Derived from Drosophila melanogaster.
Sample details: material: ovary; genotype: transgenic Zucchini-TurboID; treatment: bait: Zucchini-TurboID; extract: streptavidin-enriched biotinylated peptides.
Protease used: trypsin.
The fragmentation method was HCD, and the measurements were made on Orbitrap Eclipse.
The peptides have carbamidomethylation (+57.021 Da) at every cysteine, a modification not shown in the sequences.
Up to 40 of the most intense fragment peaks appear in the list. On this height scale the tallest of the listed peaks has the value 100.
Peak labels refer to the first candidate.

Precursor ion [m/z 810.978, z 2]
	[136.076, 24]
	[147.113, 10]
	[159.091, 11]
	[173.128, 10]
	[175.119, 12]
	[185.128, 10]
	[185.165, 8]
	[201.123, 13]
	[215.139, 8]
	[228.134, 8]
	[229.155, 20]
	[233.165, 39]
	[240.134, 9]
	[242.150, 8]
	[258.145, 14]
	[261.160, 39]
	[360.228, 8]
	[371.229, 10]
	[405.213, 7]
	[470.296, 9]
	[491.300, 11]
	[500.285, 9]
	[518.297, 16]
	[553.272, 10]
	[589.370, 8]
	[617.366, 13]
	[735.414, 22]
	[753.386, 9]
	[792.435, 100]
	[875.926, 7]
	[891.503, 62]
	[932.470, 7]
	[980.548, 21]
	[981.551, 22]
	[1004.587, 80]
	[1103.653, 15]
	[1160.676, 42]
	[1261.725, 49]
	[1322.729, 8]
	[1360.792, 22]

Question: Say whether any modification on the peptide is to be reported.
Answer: The answer is no.

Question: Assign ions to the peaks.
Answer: internal VT-CO at 173.13, y1 at 175.12, internal VT at 201.12, internal TI at 215.14, a2 at 233.17, internal VTG-H2O at 240.13, internal VTG at 258.15, b2 at 261.16, b3 at 360.23, internal IVTG at 371.23, b5-H2O at 500.29, b5 at 518.30, a6 at 589.37, b6 at 617.37, y7 at 735.41, y8 at 792.44, y9 at 891.50, y10 at 1004.59, y11 at 1103.65, y12 at 1160.68, y13 at 1261.73, y14 at 1360.79

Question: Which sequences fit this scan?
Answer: FIVTGVLVGGTIFAAR
Confidence: 0.99

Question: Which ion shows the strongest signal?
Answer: The peak at m/z 792.435 is assigned to y8, which represents the last 8 residues (GGTIFAAR), charge 1+.

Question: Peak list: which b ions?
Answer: b2, b3, b5 and b6.